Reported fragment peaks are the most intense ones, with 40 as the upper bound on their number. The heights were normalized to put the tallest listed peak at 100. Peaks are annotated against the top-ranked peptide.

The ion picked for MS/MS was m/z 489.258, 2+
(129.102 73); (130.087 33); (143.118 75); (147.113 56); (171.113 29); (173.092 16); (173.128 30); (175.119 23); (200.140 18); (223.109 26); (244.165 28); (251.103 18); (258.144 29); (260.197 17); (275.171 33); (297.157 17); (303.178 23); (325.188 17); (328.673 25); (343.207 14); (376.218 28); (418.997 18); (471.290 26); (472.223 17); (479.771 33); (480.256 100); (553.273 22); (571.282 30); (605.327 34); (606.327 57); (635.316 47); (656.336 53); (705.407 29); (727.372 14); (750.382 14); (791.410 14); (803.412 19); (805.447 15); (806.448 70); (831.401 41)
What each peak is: y1 147.113, b4 472.223, b5 571.282, b7 831.401, y1-H2O 129.102, y1-NH3 130.087, b5-H2O 553.273, a2 173.092, prec-H2O++ 480.256
Assignment: EADRVPYK, 90%
PTMs: none
Chemical formula: C43H68N12O14
Calculated mass: 976.4978 Da
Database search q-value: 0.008
Protein: Chaperone protein DnaK (dnaK, F0RAD4)
Neutral mass: 976.501 Da

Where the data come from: Organisms in this study: Cellulophaga lytica and Pseudosulfitobacter pseudonitzschiae. The sample: material: cells from agar colonies; medium: RMAR agar (1.2% agar). The protease here was trypsin. Recorded with HCD fragmentation (instrument: Orbitrap Exploris 480).